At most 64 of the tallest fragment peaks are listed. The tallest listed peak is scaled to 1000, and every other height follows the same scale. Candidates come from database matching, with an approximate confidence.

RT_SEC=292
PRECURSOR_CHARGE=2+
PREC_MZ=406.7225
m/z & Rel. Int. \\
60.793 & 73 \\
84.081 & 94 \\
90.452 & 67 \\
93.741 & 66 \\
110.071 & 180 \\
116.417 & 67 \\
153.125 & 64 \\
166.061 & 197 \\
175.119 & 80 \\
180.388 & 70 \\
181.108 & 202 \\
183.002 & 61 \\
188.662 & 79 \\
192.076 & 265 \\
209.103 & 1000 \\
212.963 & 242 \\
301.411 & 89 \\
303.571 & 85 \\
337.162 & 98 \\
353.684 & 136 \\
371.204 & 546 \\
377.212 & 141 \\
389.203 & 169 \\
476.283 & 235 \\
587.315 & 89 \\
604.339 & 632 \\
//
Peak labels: 209.10 b2, 604.34 y5, 371.20 y6²⁺, 476.28 y4, 181.11 a2, 110.07 immonium H, 377.21 y3, 337.16 b3, 587.32 y5-NH3, 175.12 y1
Putative IDs: {"AHQVTTR": 0.99}
Modified residues: none
Elemental formula: C33H57N13O11
Monoisotopic mass: 811.4300 Da
Precursor error: +0.5 ppm
Cleavages seen: 5 of 6

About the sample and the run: Species of origin: Bos taurus. Conditions of this sample: strain: German Holstein; material: kidney cortex and medulla; medium: total mixed ration, 15% crude protein. Enzyme used for proteolysis: trypsin. The peptides were measured on Q Exactive HF.